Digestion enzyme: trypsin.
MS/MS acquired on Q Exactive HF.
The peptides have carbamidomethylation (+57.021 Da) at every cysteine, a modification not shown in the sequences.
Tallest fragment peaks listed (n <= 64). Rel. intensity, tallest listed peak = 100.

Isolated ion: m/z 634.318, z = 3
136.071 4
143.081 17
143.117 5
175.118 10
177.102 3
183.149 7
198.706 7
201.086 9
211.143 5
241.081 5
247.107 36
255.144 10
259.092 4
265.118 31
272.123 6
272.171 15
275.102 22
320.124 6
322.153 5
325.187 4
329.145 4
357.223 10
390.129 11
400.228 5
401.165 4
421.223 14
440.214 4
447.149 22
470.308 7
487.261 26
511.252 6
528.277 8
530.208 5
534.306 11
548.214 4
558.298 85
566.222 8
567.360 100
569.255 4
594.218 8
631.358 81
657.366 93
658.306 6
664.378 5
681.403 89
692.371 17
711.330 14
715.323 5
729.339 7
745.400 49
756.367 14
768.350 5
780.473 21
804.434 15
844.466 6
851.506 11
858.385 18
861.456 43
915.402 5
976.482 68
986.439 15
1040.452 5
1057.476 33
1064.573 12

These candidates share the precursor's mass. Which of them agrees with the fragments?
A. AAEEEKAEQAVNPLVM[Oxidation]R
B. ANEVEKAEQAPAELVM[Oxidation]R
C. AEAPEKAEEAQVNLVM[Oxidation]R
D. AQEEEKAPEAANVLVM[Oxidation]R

Select A (AAEEEKAEQAVNPLVM[Oxidation]R). Ion matches (b and y): 16 for A, 4 for B, 6 for C and 7 for D.

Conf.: almost certain, 99%
Explained peaks: 175.118 (y1) | 322.153 (y2) | 421.223 (y3) | 534.306 (y4) | 631.358 (y5) | 745.400 (y6) | 844.466 (y7) | 143.081 (b2) | 272.123 (b3) | 401.165 (b4) | 530.208 (b5) | 658.306 (b6) | 729.339 (b7) | 858.385 (b8) | 986.439 (b9) | 1057.476 (b10) | 357.223 (y3-CH4SO) | 470.308 (y4-CH4SO) | 567.360 (y5-CH4SO) | 681.403 (y6-CH4SO) | 780.473 (y7-CH4SO) | 851.506 (y8-CH4SO) | 711.330 (b7-H2O) | 1040.452 (b10-NH3) | 325.187 (int(NPL)) | 329.145 (int(AEQ))
Probably co-isolated: EYDGFVASQPR/2 at m/z 634.80, with 272.171 (y2) | 400.228 (y3) | 487.261 (y4) | 558.298 (y5) | 657.366 (y6) | 804.434 (y7) | 861.456 (y8) | 976.482 (y9)